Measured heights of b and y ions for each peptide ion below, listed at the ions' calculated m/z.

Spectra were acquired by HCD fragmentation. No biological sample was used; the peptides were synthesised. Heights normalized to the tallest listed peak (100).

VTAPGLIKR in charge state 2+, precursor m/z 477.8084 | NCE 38
- m=175.119 i=63 "y1+"
- m=201.123 i=15 "b2+"
- m=265.195 i=4 "y4++"
- m=293.705 i=6 "y5++"
- m=303.214 i=11 "y2+"
- m=342.232 i=83 "y6++"
- m=377.750 i=6 "y7++"
- m=416.298 i=13 "y3+"
- m=529.382 i=11 "y4+"
- m=586.404 i=53 "y5+"
- m=683.456 i=100 "y6+"
- m=754.493 i=44 "y7+"
- m=855.541 i=26 "y8+"

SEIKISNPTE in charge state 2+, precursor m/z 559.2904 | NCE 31
- m=148.060 i=26 "y1+"
- m=217.082 i=73 "b2+"
- m=249.108 i=16 "y2+"
- m=330.166 i=9 "b3+"
- m=346.161 i=60 "y3+"
- m=435.240 i=9 "b8++"
- m=571.345 i=31 "b5+"
- m=658.377 i=17 "b6+"
- m=772.420 i=100 "b7+"
- m=788.415 i=11 "y7+"
- m=901.499 i=16 "y8+"

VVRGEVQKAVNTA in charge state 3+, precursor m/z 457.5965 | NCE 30
- m=191.103 i=55 "y2+"
- m=199.144 i=9 "b2+"
- m=271.158 i=15 "b5++"
- m=305.146 i=3 "y3+"
- m=320.692 i=7 "b6++"
- m=355.245 i=8 "b3+"
- m=384.722 i=12 "b7++"
- m=412.267 i=2 "b4+"
- m=448.769 i=14 "b8++"
- m=480.261 i=2 "y9++"
- m=484.288 i=69 "b9++"
- m=533.822 i=62 "b10++"
- m=541.309 i=100 "b5+"
- m=586.823 i=4 "y11++"
- m=590.844 i=63 "b11++"
- m=603.346 i=9 "y6+"
- m=636.357 i=4 "y12++"
- m=640.378 i=56 "b6+"
- m=641.367 i=27 "b12++"
- m=731.405 i=3 "y7+"
- m=768.436 i=62 "b7+"
- m=896.531 i=8 "b8+"
- m=967.568 i=3 "b9+"
- m=1066.637 i=3 "b10+"

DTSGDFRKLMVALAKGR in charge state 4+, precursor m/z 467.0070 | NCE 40
- m=175.119 i=58 "y1+"
- m=216.140 i=5 "y4++"
- m=217.082 i=16 "b2+"
- m=232.140 i=22 "y2+"
- m=272.682 i=11 "y5++"
- m=308.200 i=12 "y6++"
- m=357.735 i=4 "y7++"
- m=360.235 i=37 "y3+"
- m=423.255 i=4 "y8++"
- m=431.272 i=100 "y4+"
- m=441.224 i=2 "b12+++"
- m=463.955 i=11 "y12+++"
- m=502.298 i=6 "y13+++"
- m=521.305 i=10 "y14+++"
- m=544.357 i=64 "y5+"
- m=550.315 i=12 "y15+++"
- m=564.303 i=2 "b16+++"
- m=576.279 i=3 "b10++"
- m=615.394 i=88 "y6+"
- m=695.429 i=10 "y12++"
- m=714.462 i=26 "y7+"
- m=752.943 i=3 "y13++"
- m=781.453 i=6 "y14++"
- m=845.503 i=10 "y8+"
- m=875.493 i=3 "y16++"

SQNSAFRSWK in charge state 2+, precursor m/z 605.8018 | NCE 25
- m=147.113 i=25 "y1+"
- m=216.098 i=100 "b2+"
- m=498.257 i=50 "y8++"
- m=723.394 i=25 "y5+"
- m=794.431 i=25 "y6+"
- m=881.463 i=50 "y7+"
- m=995.506 i=100 "y8+"

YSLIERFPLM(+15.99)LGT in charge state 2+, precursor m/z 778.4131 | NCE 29
- m=120.066 i=11 "y1+"
- m=177.087 i=13 "y2+"
- m=251.103 i=53 "b2+"
- m=290.171 i=21 "y3+"
- m=364.187 i=37 "b3+"
- m=437.206 i=16 "y4+"
- m=455.245 i=4 "b7++"
- m=477.271 i=13 "b4+"
- m=503.771 i=13 "b8++"
- m=560.313 i=30 "b9++"
- m=606.313 i=4 "b5+"
- m=633.831 i=100 "b10++"
- m=647.343 i=33 "y6+"
- m=690.373 i=26 "b11++"
- m=718.884 i=20 "b12++"
- m=762.414 i=59 "b6+"
- m=794.412 i=19 "y7+"
- m=909.483 i=81 "b7+"
- m=950.513 i=27 "y8+"
- m=1006.536 i=8 "b8+"
- m=1079.555 i=69 "y9+"
- m=1119.620 i=67 "b9+"
- m=1192.639 i=44 "y10+"
- m=1266.655 i=88 "b10+"
- m=1305.724 i=16 "y11+"
- m=1379.739 i=10 "b11+"
- m=1392.755 i=8 "y12+"

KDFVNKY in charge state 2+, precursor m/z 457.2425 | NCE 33
- m=182.081 i=100 "y1+"
- m=244.129 i=70 "b2+"
- m=310.176 i=87 "y2+"
- m=391.198 i=48 "b3+"
- m=424.219 i=70 "y3+"
- m=490.266 i=61 "b4+"
- m=523.287 i=30 "y4+"
- m=604.309 i=22 "b5+"
- m=670.356 i=43 "y5+"
- m=732.404 i=26 "b6+"
- m=785.383 i=61 "y6+"

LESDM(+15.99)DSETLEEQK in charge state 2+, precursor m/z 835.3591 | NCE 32
- m=147.113 i=23 "y1+"
- m=243.134 i=100 "b2+"
- m=275.171 i=35 "y2+"
- m=330.166 i=13 "b3+"
- m=404.214 i=38 "y3+"
- m=445.193 i=11 "b4+"
- m=482.235 i=2 "y8++"
- m=533.257 i=70 "y4+"
- m=592.228 i=3 "b5+"
- m=613.266 i=8 "y10++"
- m=646.341 i=40 "y5+"
- m=670.780 i=1 "y11++"
- m=707.255 i=5 "b6+"
- m=714.296 i=4 "y12++"
- m=747.388 i=59 "y6+"
- m=778.817 i=2 "y13++"
- m=876.431 i=32 "y7+"
- m=923.330 i=2 "b8+"
- m=963.463 i=57 "y8+"
- m=1024.378 i=6 "b9+"
- m=1078.490 i=56 "y9+"
- m=1137.462 i=2 "b10+"
- m=1225.525 i=18 "y10+"
- m=1340.552 i=12 "y11+"
- m=1427.584 i=37 "y12+"
- m=1556.627 i=3 "y13+"

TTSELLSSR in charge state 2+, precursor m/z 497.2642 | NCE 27
- m=203.103 i=31 "b2+"
- m=262.151 i=3 "y2+"
- m=349.183 i=22 "y3+"
- m=396.217 i=2 "y7++"
- m=419.177 i=5 "b4+"
- m=446.740 i=2 "y8++"
- m=462.267 i=34 "y4+"
- m=532.261 i=2 "b5+"
- m=575.351 i=31 "y5+"
- m=704.394 i=19 "y6+"
- m=791.426 i=100 "y7+"
- m=892.473 i=5 "y8+"

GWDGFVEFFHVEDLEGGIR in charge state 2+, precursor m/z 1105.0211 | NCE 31
- m=175.119 i=30 "y1+"
- m=244.108 i=16 "b2+"
- m=359.135 i=15 "b3+"
- m=402.246 i=35 "y4+"
- m=416.156 i=7 "b4+"
- m=531.289 i=9 "y5+"
- m=562.788 i=8 "y10++"
- m=563.225 i=18 "b5+"
- m=636.323 i=5 "y11++"
- m=644.373 i=47 "y6+"
- m=662.293 i=8 "b6+"
- m=709.857 i=5 "y12++"
- m=759.400 i=23 "y7+"
- m=774.378 i=28 "y13++"
- m=823.912 i=30 "y14++"
- m=888.442 i=54 "y8+"
- m=897.446 i=6 "y15++"
- m=925.957 i=55 "y16++"
- m=983.471 i=24 "y17++"
- m=987.511 i=71 "y9+"
- m=1124.569 i=100 "y10+"
- m=1222.532 i=22 "b10+"
- m=1271.638 i=64 "y11+"
- m=1321.600 i=9 "b11+"
- m=1418.706 i=48 "y12+"
- m=1547.749 i=39 "y13+"
- m=1646.817 i=5 "y14+"

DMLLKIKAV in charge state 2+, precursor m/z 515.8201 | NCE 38
- m=118.086 i=25 "y1+"
- m=189.123 i=24 "y2+"
- m=247.075 i=100 "b2+"
- m=279.702 i=5 "y5++"
- m=317.218 i=56 "y3+"
- m=336.244 i=8 "y6++"
- m=360.159 i=40 "b3+"
- m=392.786 i=6 "y7++"
- m=430.302 i=19 "y4+"
- m=457.281 i=5 "b8++"
- m=473.243 i=8 "b4+"
- m=558.397 i=37 "y5+"
- m=671.481 i=27 "y6+"
- m=714.422 i=6 "b6+"
- m=784.565 i=13 "y7+"